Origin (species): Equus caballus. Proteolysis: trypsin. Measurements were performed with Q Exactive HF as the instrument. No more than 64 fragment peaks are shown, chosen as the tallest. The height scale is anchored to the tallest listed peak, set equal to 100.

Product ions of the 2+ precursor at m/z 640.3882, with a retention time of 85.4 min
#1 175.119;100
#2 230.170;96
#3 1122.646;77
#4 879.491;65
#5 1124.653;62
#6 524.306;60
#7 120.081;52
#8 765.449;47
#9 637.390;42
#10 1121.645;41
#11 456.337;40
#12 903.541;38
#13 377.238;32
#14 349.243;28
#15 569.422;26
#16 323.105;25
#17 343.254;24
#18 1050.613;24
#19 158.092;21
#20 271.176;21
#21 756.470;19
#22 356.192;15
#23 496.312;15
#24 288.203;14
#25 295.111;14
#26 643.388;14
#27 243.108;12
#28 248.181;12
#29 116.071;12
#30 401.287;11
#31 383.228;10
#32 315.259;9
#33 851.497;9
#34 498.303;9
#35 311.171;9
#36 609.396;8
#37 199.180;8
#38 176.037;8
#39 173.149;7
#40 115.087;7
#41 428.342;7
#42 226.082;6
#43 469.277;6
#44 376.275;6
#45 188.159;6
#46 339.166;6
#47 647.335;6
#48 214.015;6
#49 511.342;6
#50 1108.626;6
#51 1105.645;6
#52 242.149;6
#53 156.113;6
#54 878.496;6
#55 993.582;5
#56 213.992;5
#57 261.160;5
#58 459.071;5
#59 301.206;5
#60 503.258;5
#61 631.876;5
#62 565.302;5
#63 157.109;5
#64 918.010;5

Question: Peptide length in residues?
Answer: Its length is 8 residues.

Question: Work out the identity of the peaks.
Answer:
y1: 175.119
y2: 288.203
y3: 401.287
y5: 643.388
y6: 756.470
y7: 903.541
b1: 377.238
b2: 524.306
b3: 637.390
b4: 765.449
b5: 879.491
y1-H2O: 157.109
y1-NH3: 158.092
y2-NH3: 271.176
y4-NH3: 498.303
a1: 349.243
a2: 496.312
a3: 609.396
a5: 851.497
prec-NH3 2+: 631.876
internal IQ: 242.149
internal QN: 243.108
internal FI: 261.160
internal IQN: 356.192
internal IQNI: 469.277
internal FIQN: 503.258
immonium F: 120.081
tag ion: 230.170

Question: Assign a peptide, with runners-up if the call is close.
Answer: (+229.16)-FFIQNILR
Confidence: high

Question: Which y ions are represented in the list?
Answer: y1, y2, y3, y5, y6 and y7.

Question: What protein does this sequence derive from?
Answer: Isoleucine--tRNA ligase, cytoplasmic (IARS1, A0A5F5PJ23), residues 855 to 862.